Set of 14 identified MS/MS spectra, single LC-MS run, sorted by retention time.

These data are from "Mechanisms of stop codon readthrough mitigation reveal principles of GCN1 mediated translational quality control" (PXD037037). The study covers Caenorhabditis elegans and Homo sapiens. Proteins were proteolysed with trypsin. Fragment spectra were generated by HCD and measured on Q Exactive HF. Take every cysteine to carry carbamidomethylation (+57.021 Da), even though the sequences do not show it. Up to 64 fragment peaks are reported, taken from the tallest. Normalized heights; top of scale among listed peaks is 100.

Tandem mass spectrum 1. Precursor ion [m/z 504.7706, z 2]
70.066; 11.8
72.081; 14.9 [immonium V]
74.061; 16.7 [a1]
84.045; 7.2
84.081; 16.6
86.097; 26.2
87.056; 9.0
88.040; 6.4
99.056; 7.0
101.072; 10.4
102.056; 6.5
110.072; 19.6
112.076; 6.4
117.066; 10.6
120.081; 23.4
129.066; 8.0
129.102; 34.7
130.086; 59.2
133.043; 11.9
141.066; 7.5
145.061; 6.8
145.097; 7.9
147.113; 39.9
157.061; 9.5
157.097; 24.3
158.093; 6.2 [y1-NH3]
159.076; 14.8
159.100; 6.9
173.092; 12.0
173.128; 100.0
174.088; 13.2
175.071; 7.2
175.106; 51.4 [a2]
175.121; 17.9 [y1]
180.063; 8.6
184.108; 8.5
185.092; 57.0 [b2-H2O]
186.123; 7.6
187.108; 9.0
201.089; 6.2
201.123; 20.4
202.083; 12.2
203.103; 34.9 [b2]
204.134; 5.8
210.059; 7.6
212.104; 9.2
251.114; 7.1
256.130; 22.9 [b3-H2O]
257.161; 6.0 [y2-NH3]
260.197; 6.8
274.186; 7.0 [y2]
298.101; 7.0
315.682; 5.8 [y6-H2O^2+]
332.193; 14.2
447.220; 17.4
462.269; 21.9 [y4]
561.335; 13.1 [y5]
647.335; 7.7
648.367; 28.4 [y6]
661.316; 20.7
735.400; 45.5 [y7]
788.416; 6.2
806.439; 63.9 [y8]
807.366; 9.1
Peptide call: TTASSVSTVR, 0.99
Organism: Caenorhabditis elegans

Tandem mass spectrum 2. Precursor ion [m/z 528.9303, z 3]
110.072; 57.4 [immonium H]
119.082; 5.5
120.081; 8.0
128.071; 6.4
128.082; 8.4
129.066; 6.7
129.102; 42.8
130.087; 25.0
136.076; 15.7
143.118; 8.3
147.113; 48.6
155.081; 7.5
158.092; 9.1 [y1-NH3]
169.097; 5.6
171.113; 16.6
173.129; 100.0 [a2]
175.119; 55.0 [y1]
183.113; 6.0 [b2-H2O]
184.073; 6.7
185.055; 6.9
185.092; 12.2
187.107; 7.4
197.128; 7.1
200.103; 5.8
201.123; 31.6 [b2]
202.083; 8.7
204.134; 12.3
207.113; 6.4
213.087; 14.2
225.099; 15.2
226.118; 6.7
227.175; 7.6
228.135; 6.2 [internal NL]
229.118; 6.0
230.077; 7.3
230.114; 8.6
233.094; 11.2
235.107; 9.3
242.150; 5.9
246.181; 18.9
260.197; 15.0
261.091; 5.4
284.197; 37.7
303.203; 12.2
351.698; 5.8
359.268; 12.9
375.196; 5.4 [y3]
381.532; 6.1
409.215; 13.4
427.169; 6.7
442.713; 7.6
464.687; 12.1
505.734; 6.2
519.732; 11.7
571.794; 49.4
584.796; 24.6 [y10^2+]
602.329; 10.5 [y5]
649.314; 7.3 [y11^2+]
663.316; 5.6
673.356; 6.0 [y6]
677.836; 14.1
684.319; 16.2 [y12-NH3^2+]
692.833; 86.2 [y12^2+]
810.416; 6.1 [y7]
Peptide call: SLSESRDHANLAER, 0.99
Organism: Caenorhabditis elegans

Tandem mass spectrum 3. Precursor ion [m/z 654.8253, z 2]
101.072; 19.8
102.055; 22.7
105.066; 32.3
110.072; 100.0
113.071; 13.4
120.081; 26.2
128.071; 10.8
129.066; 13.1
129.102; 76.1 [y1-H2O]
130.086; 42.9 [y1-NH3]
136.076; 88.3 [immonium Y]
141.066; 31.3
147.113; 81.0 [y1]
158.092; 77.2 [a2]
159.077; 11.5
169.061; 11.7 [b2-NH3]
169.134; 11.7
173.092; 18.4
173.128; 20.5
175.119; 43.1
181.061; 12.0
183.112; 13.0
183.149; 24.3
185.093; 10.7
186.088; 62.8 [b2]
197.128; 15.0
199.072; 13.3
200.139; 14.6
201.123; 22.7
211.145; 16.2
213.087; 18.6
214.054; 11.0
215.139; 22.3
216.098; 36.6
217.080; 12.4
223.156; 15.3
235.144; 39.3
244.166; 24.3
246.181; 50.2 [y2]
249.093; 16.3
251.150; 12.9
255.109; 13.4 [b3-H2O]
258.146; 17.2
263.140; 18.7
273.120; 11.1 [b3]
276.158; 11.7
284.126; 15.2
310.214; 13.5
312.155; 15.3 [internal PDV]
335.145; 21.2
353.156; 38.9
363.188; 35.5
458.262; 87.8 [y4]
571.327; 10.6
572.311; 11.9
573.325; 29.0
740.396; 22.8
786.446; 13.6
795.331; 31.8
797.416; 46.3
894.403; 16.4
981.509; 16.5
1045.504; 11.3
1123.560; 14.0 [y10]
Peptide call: NASSYNTLPDVK, 0.99
Organism: Caenorhabditis elegans

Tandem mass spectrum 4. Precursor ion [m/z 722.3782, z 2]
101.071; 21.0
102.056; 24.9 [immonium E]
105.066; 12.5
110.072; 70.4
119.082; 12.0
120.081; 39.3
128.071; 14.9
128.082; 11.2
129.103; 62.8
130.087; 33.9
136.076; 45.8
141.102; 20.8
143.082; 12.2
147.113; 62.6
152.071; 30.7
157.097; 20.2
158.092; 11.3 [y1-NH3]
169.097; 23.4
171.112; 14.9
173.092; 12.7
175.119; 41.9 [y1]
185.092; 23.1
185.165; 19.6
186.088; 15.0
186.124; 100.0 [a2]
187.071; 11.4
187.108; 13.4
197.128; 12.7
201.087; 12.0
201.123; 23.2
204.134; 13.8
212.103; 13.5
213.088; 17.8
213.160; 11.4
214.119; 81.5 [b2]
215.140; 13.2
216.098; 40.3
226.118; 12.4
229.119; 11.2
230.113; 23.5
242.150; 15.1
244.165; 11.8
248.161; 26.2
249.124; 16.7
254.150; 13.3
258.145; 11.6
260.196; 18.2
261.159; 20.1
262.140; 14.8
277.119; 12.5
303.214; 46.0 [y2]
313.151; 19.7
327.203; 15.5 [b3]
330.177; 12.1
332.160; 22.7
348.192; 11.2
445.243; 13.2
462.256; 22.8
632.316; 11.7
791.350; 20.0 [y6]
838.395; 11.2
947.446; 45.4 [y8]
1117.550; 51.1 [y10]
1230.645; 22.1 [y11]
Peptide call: NVIGLGVEDEDKR, 0.99
Organism: Caenorhabditis elegans

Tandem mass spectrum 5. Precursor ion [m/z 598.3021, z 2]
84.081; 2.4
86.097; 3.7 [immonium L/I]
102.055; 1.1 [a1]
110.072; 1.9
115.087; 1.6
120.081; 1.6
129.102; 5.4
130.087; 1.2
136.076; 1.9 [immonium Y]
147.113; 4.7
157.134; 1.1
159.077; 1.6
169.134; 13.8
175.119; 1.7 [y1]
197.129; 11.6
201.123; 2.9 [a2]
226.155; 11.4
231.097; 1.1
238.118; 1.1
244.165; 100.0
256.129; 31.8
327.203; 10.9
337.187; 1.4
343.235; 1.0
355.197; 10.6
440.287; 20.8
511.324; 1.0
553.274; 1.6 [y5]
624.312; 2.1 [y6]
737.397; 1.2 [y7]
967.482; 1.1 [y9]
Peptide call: EVTELAGYTGR, 0.90
Organism: Caenorhabditis elegans

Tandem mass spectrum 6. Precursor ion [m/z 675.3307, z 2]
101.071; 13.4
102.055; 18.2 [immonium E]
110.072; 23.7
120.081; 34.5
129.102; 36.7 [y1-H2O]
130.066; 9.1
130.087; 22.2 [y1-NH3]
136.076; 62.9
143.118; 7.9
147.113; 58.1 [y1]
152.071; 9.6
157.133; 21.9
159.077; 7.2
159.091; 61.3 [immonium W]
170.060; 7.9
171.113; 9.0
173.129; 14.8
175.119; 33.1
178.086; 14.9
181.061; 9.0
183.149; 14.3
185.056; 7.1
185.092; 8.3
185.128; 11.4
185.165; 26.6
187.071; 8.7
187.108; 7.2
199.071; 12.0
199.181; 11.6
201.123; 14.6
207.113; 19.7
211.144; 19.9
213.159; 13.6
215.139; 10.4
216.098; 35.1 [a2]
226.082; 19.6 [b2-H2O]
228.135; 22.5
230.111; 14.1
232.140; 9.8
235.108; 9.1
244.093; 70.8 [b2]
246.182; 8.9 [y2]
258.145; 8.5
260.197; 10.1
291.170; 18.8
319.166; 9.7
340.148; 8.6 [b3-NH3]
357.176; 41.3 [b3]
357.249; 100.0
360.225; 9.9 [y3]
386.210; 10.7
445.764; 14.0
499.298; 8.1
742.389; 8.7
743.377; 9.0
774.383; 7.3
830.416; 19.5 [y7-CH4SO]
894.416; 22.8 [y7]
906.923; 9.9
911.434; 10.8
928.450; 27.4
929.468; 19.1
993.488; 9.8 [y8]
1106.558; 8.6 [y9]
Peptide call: NELVSM(ox)NWNVK, 0.99
Organism: Caenorhabditis elegans

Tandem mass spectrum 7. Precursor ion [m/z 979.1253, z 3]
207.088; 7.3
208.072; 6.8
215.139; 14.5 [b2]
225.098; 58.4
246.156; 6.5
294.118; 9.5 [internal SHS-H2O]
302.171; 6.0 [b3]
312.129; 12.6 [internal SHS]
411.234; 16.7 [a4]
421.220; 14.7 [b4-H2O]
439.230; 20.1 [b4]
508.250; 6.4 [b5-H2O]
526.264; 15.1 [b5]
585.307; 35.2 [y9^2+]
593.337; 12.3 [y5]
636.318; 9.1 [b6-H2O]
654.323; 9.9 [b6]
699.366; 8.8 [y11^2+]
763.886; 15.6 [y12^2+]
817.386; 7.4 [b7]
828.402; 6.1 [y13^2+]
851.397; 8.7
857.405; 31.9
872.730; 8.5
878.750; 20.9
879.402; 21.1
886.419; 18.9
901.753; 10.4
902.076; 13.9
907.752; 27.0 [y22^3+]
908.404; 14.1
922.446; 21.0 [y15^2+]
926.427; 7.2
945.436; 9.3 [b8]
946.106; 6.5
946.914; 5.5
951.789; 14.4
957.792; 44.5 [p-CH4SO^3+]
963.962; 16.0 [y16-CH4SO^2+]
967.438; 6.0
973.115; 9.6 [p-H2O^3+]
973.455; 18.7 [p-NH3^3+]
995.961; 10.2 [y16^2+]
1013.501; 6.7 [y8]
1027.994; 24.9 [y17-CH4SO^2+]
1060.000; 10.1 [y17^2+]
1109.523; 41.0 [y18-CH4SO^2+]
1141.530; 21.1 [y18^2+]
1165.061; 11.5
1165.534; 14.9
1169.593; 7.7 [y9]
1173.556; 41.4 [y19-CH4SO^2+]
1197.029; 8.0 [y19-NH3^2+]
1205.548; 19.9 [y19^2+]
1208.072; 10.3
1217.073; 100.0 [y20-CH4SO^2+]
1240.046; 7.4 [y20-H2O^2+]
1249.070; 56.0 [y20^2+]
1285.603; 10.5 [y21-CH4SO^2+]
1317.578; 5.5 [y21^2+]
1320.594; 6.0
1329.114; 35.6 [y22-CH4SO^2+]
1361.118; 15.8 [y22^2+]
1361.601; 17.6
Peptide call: TISHSQYQM(ox)STEEIDRQYETFGLR, 0.99

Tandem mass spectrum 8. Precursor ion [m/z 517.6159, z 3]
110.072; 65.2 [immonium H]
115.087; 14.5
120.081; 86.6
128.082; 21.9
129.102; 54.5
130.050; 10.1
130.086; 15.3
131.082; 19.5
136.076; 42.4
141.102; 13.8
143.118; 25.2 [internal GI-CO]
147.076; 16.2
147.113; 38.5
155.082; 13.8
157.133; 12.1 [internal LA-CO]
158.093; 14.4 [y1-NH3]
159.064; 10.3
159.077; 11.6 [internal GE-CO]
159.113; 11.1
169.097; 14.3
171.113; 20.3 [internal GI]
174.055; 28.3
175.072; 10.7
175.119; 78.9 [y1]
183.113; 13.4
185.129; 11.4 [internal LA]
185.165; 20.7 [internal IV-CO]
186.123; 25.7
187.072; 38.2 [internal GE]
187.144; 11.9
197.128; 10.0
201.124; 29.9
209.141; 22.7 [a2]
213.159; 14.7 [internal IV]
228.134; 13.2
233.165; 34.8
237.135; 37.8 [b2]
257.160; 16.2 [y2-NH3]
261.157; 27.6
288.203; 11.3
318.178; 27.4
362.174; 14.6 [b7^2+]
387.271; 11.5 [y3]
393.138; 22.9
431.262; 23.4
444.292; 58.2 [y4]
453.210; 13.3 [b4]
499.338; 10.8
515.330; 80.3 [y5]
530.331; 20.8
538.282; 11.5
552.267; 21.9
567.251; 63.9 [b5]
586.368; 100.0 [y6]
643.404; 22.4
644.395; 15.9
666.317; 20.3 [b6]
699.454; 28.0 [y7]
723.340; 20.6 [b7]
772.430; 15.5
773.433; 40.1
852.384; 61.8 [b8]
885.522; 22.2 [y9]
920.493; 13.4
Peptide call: HVSENVGELAAGIVR, 0.99
Organism: Caenorhabditis elegans

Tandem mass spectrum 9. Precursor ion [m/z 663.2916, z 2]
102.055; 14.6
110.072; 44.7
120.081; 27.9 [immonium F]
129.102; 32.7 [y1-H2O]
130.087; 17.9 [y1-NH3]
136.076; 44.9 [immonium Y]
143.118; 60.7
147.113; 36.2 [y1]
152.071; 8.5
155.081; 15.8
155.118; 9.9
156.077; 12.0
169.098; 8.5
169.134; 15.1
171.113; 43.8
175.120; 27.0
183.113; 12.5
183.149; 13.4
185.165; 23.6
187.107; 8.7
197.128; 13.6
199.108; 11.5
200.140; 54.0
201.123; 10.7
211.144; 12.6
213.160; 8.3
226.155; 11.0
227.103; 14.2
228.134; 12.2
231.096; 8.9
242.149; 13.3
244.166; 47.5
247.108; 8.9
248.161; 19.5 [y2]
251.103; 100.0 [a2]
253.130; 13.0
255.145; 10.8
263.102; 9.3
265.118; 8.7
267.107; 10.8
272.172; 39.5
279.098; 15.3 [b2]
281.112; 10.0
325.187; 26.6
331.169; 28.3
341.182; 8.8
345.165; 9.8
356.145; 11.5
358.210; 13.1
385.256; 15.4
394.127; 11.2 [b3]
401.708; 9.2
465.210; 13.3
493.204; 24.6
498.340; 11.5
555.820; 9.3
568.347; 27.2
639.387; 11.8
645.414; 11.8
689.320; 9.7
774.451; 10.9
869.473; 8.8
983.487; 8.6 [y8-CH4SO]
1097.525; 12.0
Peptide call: DYDFM(ox)NYITK, 0.90
Organism: Caenorhabditis elegans

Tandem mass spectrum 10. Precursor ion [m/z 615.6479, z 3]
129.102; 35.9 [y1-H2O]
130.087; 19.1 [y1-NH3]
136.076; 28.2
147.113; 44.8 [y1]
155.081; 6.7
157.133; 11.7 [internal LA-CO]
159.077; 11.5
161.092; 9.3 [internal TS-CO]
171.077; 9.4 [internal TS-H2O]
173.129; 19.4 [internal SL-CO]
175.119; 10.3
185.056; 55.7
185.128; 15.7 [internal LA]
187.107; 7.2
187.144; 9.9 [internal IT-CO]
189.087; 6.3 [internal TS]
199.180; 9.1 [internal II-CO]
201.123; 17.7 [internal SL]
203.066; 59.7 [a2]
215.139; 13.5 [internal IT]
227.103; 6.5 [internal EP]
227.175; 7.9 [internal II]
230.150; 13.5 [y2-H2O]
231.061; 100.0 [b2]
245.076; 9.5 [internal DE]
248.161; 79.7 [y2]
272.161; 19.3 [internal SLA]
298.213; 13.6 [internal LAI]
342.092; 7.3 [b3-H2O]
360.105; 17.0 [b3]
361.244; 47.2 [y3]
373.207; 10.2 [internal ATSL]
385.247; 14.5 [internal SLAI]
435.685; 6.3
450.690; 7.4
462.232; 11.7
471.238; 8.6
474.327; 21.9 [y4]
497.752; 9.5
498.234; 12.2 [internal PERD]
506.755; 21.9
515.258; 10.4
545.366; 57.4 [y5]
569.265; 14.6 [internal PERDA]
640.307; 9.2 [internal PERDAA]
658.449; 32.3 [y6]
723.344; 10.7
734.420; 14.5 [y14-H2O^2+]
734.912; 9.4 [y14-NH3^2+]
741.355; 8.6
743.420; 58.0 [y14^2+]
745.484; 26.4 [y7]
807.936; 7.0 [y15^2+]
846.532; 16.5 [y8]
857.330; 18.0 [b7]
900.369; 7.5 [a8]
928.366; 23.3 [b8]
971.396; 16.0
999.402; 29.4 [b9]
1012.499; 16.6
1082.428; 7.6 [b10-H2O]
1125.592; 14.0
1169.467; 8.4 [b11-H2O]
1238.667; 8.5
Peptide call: DDEPERDAATSLAIITK, 0.99
Organism: Caenorhabditis elegans

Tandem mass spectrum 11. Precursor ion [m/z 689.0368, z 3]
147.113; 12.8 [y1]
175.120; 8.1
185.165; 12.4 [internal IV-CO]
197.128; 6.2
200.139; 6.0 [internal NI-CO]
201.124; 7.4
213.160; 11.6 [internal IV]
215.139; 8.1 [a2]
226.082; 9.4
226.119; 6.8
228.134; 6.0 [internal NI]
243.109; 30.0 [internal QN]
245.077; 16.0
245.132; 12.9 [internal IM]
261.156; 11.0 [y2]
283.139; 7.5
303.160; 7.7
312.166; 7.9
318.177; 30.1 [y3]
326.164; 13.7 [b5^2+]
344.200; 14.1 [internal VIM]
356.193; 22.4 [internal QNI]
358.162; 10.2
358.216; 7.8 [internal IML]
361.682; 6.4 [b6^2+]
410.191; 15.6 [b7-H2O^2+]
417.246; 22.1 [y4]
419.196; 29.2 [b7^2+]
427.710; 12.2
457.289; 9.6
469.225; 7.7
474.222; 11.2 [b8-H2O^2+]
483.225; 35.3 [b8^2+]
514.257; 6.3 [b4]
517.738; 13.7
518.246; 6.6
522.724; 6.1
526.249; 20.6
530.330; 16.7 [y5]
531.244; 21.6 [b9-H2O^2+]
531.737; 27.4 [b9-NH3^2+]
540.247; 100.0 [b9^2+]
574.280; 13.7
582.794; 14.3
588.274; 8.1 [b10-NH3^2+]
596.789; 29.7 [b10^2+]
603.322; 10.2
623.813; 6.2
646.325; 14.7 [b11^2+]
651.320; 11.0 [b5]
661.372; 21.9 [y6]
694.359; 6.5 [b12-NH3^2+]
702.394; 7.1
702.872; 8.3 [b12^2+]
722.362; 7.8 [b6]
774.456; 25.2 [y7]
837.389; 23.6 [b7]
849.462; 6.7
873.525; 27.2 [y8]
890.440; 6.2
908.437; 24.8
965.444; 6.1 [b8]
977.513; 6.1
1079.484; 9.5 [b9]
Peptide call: ELRDHADQNIVIMLVGNK, 0.99
Organism: Caenorhabditis elegans

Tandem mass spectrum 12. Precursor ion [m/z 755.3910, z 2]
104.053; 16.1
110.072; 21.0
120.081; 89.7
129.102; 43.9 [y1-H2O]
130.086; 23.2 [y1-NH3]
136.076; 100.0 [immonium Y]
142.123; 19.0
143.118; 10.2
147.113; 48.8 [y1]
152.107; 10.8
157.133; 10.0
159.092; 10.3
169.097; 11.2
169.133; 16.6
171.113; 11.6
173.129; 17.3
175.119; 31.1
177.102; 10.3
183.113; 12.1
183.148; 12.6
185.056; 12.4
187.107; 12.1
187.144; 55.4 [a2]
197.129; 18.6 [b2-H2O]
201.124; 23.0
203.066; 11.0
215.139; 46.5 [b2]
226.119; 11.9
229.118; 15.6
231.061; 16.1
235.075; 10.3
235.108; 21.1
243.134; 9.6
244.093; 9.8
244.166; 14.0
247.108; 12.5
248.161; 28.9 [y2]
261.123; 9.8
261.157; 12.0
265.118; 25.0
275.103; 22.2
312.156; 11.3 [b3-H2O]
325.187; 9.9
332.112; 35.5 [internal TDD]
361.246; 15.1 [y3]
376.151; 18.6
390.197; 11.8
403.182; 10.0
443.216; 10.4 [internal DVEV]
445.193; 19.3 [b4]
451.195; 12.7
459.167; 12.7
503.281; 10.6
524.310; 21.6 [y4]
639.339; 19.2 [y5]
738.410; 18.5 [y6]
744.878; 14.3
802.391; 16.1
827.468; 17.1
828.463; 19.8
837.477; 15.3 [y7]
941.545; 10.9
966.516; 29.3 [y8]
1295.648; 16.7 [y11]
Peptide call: LTDDVEVVDYLTK, 0.99
Organism: Caenorhabditis elegans

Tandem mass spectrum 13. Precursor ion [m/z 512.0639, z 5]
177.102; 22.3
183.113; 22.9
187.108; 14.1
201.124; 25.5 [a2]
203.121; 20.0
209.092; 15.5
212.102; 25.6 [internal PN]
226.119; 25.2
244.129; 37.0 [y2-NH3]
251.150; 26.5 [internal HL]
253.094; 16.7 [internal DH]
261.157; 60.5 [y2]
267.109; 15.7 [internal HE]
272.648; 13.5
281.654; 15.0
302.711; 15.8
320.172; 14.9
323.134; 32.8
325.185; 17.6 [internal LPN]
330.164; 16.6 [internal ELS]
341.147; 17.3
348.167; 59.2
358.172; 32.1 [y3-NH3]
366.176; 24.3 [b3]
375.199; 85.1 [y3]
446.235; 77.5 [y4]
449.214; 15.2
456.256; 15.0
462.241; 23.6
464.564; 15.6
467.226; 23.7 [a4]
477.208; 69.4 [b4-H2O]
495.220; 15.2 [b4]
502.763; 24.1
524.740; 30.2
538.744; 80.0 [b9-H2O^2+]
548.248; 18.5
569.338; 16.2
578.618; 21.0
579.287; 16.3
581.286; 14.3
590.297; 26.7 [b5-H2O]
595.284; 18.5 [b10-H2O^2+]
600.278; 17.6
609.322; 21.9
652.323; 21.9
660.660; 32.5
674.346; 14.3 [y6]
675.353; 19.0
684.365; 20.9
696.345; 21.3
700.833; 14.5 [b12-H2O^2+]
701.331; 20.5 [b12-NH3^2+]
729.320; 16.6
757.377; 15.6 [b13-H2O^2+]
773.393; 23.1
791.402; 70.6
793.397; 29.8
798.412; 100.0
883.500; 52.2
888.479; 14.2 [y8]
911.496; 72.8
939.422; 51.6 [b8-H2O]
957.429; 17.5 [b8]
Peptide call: EVHELSFDHLPNLHTLDLANNK, 0.90
Organism: Caenorhabditis elegans

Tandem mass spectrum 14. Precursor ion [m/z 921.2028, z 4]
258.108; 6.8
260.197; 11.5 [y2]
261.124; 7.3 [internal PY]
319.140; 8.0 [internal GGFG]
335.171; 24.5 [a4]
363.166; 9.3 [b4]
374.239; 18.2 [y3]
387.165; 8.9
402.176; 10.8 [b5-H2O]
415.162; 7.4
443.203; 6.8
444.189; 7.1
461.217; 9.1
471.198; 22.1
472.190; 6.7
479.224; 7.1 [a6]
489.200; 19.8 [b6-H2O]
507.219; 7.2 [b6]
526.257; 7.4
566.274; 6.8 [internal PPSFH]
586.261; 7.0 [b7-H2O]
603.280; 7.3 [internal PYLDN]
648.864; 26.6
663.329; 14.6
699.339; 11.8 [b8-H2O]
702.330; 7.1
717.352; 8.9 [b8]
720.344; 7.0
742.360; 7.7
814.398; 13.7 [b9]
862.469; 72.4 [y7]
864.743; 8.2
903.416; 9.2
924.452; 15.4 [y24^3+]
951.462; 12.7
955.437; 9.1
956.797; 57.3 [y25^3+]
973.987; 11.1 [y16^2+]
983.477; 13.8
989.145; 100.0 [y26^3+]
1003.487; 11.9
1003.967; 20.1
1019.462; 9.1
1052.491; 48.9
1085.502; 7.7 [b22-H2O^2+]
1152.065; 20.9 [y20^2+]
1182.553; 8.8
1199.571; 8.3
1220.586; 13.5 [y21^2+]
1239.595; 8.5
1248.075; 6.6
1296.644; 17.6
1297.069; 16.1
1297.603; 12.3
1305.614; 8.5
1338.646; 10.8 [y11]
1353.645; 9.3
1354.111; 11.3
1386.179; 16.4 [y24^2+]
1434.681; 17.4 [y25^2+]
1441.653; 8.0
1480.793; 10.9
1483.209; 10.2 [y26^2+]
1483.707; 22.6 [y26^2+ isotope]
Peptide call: TGGFGSPLPPPSFHGPSDLMAHRPTYDPYLDNLK, 0.90
Organism: Caenorhabditis elegans